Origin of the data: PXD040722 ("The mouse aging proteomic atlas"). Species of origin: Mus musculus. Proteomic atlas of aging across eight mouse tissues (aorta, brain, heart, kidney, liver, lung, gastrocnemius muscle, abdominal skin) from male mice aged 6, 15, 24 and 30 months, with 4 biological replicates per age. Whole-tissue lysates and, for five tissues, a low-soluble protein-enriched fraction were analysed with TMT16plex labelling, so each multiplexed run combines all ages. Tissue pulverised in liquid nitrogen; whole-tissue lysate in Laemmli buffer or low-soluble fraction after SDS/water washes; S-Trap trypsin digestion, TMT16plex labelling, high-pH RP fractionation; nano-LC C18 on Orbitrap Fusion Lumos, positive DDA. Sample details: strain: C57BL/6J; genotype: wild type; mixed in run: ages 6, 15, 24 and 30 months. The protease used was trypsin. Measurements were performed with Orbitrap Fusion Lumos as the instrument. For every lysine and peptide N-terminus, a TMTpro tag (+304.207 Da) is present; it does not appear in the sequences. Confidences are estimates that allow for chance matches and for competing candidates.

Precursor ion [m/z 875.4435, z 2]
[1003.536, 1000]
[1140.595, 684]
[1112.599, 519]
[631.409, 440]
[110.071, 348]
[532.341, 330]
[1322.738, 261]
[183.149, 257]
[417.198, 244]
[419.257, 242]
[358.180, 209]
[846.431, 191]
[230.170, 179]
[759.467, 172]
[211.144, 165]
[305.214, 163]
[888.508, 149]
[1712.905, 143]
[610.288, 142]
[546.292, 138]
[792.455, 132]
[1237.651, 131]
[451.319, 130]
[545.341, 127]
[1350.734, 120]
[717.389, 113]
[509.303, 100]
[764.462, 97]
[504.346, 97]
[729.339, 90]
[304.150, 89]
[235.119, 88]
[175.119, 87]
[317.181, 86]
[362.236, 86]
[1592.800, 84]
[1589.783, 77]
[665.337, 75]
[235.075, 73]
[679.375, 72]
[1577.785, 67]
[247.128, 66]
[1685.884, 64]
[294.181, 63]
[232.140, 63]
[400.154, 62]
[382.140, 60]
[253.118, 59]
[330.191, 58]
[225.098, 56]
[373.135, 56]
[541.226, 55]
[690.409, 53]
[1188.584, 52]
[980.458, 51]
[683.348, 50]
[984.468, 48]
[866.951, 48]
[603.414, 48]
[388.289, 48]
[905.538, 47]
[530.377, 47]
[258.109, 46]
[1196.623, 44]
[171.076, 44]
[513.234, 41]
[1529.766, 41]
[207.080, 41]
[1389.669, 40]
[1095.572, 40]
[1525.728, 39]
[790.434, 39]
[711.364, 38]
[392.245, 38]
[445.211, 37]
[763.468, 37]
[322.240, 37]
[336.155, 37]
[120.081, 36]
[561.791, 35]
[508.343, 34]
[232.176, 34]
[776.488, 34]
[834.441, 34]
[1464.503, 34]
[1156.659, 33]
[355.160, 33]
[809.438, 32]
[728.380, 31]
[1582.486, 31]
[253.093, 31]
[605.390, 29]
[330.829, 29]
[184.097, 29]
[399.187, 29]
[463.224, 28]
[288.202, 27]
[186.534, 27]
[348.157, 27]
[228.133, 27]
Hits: {"NIVQEDHPIM[+15.9949]SF": 0.99}
Molecular formula: C71[13C]7H121N17[15N]2O24S | Monoisotopic mass: 1748.8728 Da | Explained intensity: 63% | Bond coverage: 10 of 11 | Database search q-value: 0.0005 | Peptide ends: one end was not made by the enzyme
Labelled peaks:
imm(H)	110.07
imm(F)	120.08
int PI-CO	183.15
int M[+15.9949]S-CO	207.08
int PI	211.14
int DH-CO	225.10
int VQ	228.13
int M[+15.9949]S	235.08
int HP	235.12
int DH	253.09
y2	253.12
int QE	258.11
whole tag	305.21
y3-CH4SO	336.16
int IM[+15.9949]S	348.16
int PIM[+15.9949]	358.18
int QED	373.14
y3-H2O	382.14
y3	400.15
b1	419.26
int PIM[+15.9949]S	445.21
a2	504.35
y4	513.23
b2	532.34
y5-CH4SO	546.29
b7-H2O^2+	561.79
a3	603.41
y5	610.29
b3	631.41
y6-CH4SO	683.35
y6-H2O	729.34
b4	759.47
b5	888.51
b6	1003.54
a7	1112.60
b7	1140.60
b8	1237.65
a9	1322.74
b9	1350.73